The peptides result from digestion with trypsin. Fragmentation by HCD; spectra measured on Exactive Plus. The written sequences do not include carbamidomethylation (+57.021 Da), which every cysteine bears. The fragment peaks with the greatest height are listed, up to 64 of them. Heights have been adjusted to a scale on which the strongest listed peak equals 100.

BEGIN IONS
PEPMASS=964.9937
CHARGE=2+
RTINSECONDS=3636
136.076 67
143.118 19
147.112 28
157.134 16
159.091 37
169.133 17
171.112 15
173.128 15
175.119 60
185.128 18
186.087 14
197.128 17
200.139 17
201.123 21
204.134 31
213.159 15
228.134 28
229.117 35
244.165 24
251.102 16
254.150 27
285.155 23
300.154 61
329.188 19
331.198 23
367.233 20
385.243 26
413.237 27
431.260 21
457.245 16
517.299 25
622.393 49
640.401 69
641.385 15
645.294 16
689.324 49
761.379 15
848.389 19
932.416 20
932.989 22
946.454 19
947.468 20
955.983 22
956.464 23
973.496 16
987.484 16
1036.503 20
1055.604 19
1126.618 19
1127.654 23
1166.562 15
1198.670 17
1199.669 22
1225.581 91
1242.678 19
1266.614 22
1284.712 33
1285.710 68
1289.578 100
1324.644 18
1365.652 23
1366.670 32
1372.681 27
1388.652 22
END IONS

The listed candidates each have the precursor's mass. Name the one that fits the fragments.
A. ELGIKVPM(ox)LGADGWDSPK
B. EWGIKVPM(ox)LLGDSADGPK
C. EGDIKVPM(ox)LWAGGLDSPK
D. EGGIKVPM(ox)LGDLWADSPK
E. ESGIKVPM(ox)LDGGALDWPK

A: ELGIKVPM(ox)LGADGWDSPK. Matched b and y ion counts: 11 for A, 2 for B, 3 for C, 3 for D and 2 for E.

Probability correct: 99%
Explained peaks:
| m/z | ion |
|---|---|
| 147.112 | y1 |
| 159.091 | imm W |
| 244.165 | y2 |
| 300.154 | b3 |
| 331.198 | y3 |
| 385.243 | a4 |
| 413.237 | b4 |
| 457.245 | internal VPM(ox)L |
| 622.393 | b6-H2O |
| 640.401 | b6 |
| 645.294 | y12(2+) |
| 689.324 | y6 |
| 932.416 | y9 |
| 932.989 | precursor-CH4SO(2+) |
| 955.983 | precursor-H2O(2+) |
| 1225.581 | y12-CH4SO |
| 1289.578 | y12 |
| 1324.644 | y13-CH4SO |
| 1388.652 | y13 |